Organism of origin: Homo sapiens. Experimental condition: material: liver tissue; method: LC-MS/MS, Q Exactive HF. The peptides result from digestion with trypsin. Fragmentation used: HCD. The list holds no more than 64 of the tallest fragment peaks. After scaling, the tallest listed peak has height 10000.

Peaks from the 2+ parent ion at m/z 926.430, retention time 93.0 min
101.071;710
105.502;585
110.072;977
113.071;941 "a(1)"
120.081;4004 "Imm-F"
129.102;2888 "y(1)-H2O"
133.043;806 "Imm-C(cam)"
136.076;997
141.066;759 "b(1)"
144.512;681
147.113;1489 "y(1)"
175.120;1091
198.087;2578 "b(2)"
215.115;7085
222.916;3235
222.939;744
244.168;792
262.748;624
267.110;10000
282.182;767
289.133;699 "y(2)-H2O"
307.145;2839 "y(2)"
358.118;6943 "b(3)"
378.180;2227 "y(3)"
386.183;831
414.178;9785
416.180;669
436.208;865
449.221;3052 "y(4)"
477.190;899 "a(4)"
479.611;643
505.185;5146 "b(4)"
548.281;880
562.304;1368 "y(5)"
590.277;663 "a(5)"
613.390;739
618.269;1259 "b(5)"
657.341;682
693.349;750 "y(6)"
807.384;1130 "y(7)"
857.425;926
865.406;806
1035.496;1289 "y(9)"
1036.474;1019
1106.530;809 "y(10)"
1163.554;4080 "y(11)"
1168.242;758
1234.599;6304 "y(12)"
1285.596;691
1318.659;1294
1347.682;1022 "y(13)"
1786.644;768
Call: (+43.01)-PGC(+57.02)FIAGADINMLAAC(+57.02)K, almost certain
Modifications: carbamylation on the N-terminus, carbamidomethylation on C3 and carbamidomethylation on C16
Monoisotopic mass: 1850.8477 Da
Backbone bonds with an ion: 15 of 16
Precursor neutral mass: 1850.845 Da